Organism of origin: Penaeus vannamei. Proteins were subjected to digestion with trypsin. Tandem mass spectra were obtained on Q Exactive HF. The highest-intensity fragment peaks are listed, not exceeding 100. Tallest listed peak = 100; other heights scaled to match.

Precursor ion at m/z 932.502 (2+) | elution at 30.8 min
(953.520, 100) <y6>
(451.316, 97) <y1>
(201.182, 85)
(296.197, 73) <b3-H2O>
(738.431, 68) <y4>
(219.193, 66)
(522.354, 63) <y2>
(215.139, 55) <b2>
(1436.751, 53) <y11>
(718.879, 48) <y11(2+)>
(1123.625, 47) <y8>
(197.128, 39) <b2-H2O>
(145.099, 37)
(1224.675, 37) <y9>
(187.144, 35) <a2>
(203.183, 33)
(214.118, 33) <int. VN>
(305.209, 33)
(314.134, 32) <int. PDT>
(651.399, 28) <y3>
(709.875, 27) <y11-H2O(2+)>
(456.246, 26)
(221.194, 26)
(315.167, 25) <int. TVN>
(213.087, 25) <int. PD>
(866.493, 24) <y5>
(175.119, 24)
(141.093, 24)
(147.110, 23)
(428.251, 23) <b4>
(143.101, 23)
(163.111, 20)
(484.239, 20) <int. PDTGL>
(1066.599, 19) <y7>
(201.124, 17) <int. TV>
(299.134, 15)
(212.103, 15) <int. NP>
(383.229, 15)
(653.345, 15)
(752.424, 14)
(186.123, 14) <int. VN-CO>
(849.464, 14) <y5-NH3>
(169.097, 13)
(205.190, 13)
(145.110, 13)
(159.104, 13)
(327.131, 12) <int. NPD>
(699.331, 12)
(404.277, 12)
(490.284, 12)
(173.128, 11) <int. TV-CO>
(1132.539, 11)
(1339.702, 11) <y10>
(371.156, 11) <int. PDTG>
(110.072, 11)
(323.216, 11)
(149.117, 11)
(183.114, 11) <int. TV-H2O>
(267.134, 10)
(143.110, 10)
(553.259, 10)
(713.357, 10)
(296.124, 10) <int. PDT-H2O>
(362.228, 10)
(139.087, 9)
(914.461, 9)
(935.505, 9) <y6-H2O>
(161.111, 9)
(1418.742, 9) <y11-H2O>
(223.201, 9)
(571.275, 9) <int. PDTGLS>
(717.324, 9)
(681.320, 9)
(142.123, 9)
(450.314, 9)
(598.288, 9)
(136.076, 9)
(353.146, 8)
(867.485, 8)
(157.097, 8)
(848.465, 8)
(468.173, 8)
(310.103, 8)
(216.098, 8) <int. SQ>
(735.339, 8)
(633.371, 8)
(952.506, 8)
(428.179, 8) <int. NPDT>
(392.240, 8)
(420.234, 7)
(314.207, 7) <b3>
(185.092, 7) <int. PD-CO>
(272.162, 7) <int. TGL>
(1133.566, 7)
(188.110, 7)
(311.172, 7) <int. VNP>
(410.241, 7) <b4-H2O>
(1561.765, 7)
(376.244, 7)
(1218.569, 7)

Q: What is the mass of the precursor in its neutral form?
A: By the relation M = (m/z − 1.00728) × 2, M is 1862.989 Da.

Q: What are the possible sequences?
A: LTVNPDTGLSQSEAK[+304.2054] [confident, 99%]

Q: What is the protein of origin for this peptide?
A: Na(+)/K(+)-exchanging ATPase (C7M84_013239, A0A423SWH3), residues 245 to 259 (other genes whose proteins hold it: 2).

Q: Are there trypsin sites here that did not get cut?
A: No.

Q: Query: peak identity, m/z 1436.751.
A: m/z 1436.751 represents y11, namely the last 11 residues (PDTGLSQSEAK), charge 1+.

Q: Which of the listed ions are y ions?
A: y1, y2, y3, y4, y5, y6, y7, y8, y9, y10 and y11.